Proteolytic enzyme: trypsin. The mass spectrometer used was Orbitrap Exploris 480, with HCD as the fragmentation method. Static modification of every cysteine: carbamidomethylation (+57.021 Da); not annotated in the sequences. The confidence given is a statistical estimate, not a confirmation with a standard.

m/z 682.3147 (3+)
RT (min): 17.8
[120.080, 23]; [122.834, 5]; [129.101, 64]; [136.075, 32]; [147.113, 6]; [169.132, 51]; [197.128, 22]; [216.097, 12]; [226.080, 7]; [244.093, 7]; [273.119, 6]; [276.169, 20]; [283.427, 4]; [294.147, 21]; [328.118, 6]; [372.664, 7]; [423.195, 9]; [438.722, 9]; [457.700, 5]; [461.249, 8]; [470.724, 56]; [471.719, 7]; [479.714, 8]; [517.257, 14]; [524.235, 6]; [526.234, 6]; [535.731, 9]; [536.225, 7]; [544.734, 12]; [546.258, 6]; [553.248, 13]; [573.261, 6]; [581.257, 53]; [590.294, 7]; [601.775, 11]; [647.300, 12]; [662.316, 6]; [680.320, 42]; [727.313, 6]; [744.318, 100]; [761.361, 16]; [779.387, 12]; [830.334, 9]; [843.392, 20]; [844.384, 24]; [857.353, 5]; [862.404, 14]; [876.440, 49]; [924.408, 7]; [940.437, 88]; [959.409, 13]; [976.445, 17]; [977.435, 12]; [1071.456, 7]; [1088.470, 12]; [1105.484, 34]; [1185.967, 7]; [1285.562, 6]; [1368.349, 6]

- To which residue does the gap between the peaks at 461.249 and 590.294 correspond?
  gap=129.045; residue=glutamate (E); residue mass=129.043

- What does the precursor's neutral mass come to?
  The calculation (m/z − 1.00728) × 3 returns 2043.922 Da.

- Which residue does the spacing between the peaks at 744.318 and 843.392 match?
  The separation is 99.074, consistent with valine (V) at residue mass 99.068.

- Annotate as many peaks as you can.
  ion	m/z
y1 +K	147.11
y2 +M[Oxidation]	294.15
y3 +E	423.20
y4 +T	524.24
y5 +G	581.26
y6 +Y	744.32
y6 2+	372.66
y7 +V	843.39
y8 +P	940.44
y8 2+	470.72
b2 +FK	276.17
b4 +GQ	461.25
b5 +E	590.29
b7 +GN	761.36
b8 +T	862.40
b9 +N	976.45
b10 +E	1105.48
b10 2+	553.25
b11 2+ +P	601.78
y1-H2O	129.10
y5-CH4SO	517.26
y6-CH4SO	680.32
y7-CH4SO	779.39
y8-CH4SO	876.44
y8-CH4SO 2+	438.72
y9-H2O 2+	526.23
b5-NH3	573.26
b8-H2O	844.38
b9-NH3	959.41
b9-H2O 2+	479.71
b10-NH3	1088.47
b10-NH3 2+	544.73
internal-PV-CO	169.13
internal-PV	197.13
internal-NT	216.10
internal-NE-H2O	226.08
internal-NE	244.09
internal-GNT	273.12
internal-PVYGTE	647.30
imm F	120.08
imm Y	136.08

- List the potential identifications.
  FKGQEGNTNEPVYGTEM[Oxidation]K 99%

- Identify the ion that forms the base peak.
  m/z 744.318 is due to y6, that is, the last 6 residues (YGTEMK), charge 1+.